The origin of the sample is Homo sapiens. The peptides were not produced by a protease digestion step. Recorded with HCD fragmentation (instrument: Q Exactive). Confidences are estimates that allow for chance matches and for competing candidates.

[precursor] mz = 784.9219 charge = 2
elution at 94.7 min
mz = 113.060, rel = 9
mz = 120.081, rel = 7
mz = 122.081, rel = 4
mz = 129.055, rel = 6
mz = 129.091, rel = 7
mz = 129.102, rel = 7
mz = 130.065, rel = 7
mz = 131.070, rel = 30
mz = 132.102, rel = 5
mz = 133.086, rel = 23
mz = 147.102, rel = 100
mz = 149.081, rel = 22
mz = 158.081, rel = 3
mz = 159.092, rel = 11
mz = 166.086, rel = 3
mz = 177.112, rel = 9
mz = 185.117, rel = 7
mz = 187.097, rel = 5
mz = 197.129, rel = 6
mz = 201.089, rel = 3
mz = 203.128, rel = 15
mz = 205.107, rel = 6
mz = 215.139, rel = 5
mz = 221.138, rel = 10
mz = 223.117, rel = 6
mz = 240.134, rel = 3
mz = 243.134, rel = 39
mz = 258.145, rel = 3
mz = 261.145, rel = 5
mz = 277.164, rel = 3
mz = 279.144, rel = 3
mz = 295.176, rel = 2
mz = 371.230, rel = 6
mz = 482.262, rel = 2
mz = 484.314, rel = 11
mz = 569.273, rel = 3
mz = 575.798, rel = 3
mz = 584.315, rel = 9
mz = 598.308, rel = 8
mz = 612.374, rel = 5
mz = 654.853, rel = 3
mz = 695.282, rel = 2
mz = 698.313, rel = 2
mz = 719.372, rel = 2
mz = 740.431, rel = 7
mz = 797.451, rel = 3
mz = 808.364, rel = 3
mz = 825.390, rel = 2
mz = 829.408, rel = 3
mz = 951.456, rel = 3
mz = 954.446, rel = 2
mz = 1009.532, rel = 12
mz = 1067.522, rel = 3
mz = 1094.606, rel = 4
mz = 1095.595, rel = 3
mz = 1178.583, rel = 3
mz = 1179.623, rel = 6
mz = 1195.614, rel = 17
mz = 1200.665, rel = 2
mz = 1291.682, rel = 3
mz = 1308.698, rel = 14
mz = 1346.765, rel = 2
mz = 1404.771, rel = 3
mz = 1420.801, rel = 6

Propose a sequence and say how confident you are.
KEIIQQGPDWLEL [confident, 99%]

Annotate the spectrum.
132.102 [y(1)] | 159.092 [immonium W] | 240.134 [b(2)-H2O] | 243.134 [y(2)-H2O] | 258.145 [b(2)] | 261.145 [y(2)] | 371.230 [b(3)] | 484.314 [b(4)] | 598.308 [b(10) 2+] | 612.374 [b(5)] | 654.853 [b(11) 2+] | 719.372 [b(12) 2+] | 740.431 [b(6)] | 797.451 [b(7)] | 829.408 [y(7)] | 1009.532 [b(9)] | 1067.522 [y(9)-H2O] | 1178.583 [b(10)-NH3] | 1195.614 [b(10)] | 1291.682 [b(11)-NH3] | 1308.698 [b(11)]

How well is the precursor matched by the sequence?
The calculated value is m/z 784.9196, and the resulting error is +3.0 ppm.

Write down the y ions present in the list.
y1, y2 and y7.